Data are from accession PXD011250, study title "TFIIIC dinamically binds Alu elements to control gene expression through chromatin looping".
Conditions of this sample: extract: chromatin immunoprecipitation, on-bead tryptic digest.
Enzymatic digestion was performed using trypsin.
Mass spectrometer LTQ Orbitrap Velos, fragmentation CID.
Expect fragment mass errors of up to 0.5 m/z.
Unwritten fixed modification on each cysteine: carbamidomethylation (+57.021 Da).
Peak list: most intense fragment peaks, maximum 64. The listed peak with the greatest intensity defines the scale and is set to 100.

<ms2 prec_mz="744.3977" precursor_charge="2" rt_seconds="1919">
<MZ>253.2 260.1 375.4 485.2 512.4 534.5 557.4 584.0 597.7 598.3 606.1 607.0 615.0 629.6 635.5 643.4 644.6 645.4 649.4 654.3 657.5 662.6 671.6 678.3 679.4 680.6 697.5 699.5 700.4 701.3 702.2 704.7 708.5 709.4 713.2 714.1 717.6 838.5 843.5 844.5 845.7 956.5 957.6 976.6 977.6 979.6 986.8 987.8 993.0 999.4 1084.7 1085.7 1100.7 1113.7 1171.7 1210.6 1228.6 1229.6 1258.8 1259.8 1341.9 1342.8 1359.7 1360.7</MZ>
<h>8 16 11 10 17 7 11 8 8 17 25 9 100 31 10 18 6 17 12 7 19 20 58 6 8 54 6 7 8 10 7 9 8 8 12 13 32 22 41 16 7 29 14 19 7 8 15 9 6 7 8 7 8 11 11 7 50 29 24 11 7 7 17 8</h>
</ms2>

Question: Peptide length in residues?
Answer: 13 amino acid residues.

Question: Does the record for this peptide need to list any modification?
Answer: No, none.

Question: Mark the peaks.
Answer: 260.1 y2, 375.4 y3, 512.4 y4, 557.4 b10^2+, 615.0 b11^2+, 629.6 y11^2+, 643.4 y5, 644.6 y5 isotope, 645.4 b6, 671.6 b12^2+ or y12-H2O^2+, 680.6 y12^2+, 843.5 y7, 844.5 y7 isotope, 956.5 y8, 957.6 y8 isotope, 976.6 b9, 977.6 b9 isotope, 1084.7 y9, 1113.7 b10, 1171.7 y10, 1210.6 b11-H2O, 1228.6 b11, 1229.6 b11 isotope, 1258.8 y11, 1259.8 y11 isotope, 1359.7 y12, 1360.7 y12 isotope

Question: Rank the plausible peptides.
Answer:
1) KTSSQLVTMHDLK: 99%

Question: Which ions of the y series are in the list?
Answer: y2, y3, y4, y5, y7, y8, y9, y10, y11 and y12.

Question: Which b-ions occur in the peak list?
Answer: b6, b9, b10 and b11.